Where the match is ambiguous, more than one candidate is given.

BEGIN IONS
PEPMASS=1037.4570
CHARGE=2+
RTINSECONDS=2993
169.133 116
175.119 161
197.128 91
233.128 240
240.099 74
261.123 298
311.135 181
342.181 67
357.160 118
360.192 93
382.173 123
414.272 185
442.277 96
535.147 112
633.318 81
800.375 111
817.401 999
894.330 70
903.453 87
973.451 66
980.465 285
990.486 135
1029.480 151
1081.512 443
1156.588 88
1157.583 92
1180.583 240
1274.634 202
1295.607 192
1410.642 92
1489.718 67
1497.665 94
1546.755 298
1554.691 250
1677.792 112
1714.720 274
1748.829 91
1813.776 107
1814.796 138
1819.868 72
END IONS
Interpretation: YPVC[Carbamidomethyl]GSDDVTYPSGC[Carbamidomethyl]QLR
Est. probability: 99%
Elemental formula: C87H132N24O31S2
Precursor mass error: +3.0 ppm
Matched intensity: 65%
Bonds covered: 12 of 17
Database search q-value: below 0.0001
Source protein: Insulin-like growth factor-binding protein 7 (IGFBP7, A0A6J2DG20)
Location: 117-134
Taxon: Zalophus californianus
Stretches of unproven order: Y1-P2, P12-S13, G14-L17
Peak assignments: 817.401 (y7) | 1081.512 (y9) | 261.123 (b2) | 980.465 (y8) | 1714.720 (y15) | 1554.691 (y14) | 1180.583 (y10) | 233.128 (a2) | 1295.607 (y11) | 175.119 (y1) | 357.160 (int(PVC[Carbamidomethyl])) | 169.133 (int(PV-CO)) | 800.375 (y7-NH3) | 1813.776 (y16) | 1497.665 (y13) | 360.192 (b3) | 1410.642 (y12) | 197.128 (int(PV)) | 633.318 (y5) | 894.330 (b8) | 342.181 (b3-H2O)

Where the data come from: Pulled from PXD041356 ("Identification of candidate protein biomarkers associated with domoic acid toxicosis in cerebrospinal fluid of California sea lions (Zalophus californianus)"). Organism(s): Zalophus californianus. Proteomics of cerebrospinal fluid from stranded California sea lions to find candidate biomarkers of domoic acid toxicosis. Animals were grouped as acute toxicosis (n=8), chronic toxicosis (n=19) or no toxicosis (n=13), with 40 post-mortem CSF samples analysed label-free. Peptides were produced with trypsin as the protease. The instrument in this experiment was Orbitrap Fusion Lumos.